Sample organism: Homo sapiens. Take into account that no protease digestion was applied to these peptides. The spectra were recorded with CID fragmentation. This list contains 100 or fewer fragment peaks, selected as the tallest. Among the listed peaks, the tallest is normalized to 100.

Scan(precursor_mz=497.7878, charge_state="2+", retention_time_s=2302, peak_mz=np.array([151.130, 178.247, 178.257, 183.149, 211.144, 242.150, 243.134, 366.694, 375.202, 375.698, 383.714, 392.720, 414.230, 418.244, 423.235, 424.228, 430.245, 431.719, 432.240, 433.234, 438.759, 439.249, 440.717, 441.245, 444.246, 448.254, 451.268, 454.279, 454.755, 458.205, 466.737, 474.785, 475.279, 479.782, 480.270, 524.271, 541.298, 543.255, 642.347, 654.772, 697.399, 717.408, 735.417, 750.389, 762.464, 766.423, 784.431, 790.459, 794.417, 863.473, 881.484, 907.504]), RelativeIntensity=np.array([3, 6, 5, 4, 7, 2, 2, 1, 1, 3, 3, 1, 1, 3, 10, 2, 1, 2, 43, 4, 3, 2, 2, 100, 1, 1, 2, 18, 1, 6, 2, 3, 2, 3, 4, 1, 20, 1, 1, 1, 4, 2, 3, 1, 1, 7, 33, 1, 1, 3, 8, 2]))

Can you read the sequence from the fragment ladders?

Precursor at m/z 497.7878 and 2+, hence neutral mass 993.561 Da.

y ions in order from the C-terminus, measured from water plus a proton (19.018):
y 444.246: +425.228 = an unassigned stretch
y 541.298: +97.052 = P
y 697.399: +156.101 = R
y 784.431: +87.032 = S
y 881.484: +97.053 = P
Beyond the last y ion, up to the whole peptide (MH+): 113.08 = L/I

Take a proton (1.007) as the start and read the b series from the N-terminus:
b2 211.144: +210.137 = a mass that would fit L/I + P
b4 454.279: +243.135 = a mass that would fit D + K, or R + S
b 735.417: +281.138 = an unassigned stretch
b 863.473: +128.056 = Q
MH+ less water exceeds the last b ion by 113.08, corresponding to L/I

Between the cleavages of b 735.417 and y 444.246, by the precursor mass: 184.09 = a mass that would fit P + S

Combined: LPSRP[184.09 Da]QL. These steps give only the mass of each gap. I and L are not distinguished.

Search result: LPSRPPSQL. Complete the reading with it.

The gap of 184.09 is PS, calculated 184.085.
Calculated mass 993.561 Da; observed 993.561 Da.

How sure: very strong
Fragment matches:
m/z 444.25: y4
m/z 541.30: y5
m/z 697.40: y6
m/z 784.43: y7
m/z 392.72: y7++
m/z 881.48: y8
m/z 441.25: y8++
m/z 211.14: b2
m/z 454.28: b4
m/z 735.42: b7
m/z 863.47: b8
m/z 432.24: b8++
m/z 242.15: y2-H2O
m/z 243.13: y2-NH3
m/z 524.27: y5-NH3
m/z 766.42: y7-H2O
m/z 383.71: y7-H2O++
m/z 717.41: b7-H2O
m/z 423.24: b8-H2O++
m/z 183.15: a2